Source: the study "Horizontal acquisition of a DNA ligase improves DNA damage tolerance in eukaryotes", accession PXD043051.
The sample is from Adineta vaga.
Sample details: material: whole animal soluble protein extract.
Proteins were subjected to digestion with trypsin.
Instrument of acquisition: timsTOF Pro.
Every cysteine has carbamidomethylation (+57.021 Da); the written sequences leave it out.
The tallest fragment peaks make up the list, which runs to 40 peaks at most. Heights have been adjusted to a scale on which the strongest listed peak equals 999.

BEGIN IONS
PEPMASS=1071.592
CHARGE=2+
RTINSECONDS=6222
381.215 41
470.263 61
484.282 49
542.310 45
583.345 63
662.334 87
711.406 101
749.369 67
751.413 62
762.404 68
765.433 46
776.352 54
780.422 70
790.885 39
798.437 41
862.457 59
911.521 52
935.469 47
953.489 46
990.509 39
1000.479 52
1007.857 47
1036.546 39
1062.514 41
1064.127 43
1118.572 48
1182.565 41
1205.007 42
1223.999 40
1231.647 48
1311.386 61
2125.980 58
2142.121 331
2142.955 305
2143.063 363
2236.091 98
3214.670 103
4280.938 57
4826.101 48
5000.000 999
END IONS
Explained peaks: 662.334 -> y(6), 749.369 -> y(7), 862.457 -> y(8), 990.509 -> y(9), 1118.572 -> y(10), 1231.647 -> y(11), 780.422 -> y(14)^2+, 470.263 -> b(5), 583.345 -> b(6), 711.406 -> b(7), 798.437 -> b(8), 911.521 -> b(9)
Top candidate: DLAAVIQSIIQQISSDELAK
How sure: near certain, 99%
Calculated mass: 2141.1580 Da; Backbone bonds with an ion: 10 of 19; Precursor neutral mass: 2141.169 Da